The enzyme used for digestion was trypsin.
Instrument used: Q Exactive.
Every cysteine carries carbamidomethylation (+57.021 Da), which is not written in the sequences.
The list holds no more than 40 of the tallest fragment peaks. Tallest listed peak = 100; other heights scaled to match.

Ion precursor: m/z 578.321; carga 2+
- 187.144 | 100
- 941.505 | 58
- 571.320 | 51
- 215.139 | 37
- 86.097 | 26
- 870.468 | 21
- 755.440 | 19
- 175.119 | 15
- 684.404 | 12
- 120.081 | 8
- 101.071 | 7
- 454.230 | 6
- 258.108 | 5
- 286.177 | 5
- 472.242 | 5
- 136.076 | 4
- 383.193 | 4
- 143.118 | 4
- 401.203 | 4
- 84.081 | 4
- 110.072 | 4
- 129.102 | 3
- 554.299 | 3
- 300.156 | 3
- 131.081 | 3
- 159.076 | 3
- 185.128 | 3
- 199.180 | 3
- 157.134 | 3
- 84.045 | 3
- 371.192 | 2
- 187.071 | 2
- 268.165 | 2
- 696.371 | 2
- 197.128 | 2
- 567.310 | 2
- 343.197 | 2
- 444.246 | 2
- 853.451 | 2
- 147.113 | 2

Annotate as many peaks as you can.
175.119: y1, 571.320: y5, 684.404: y6, 755.440: y7, 870.468: y8, 941.505: y9, 215.139: b2, 286.177: b3, 401.203: b4, 472.242: b5, 554.299: y5-17, 197.128: b2-18, 268.165: b3-18, 383.193: b4-18, 454.230: b5-18, 567.310: b6-18, 187.144: a2, 444.246: a5, 157.134: internal LA-28, 159.076: internal AD-28, 185.128: internal LA, 187.071: internal AD, 258.108: internal ADA, 300.156: internal LAD, 371.192: internal LADA, 86.097: imm. L/I

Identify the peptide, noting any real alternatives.
TLADALPLADR 99%

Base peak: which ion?
What appears at m/z 187.144 is a2, namely the first 2 residues (TL), charge 1+, minus CO.

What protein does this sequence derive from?
Histidinol dehydrogenase (hisD, A0ABX6ELJ6, Methylocystis rosea), residues 313 to 323.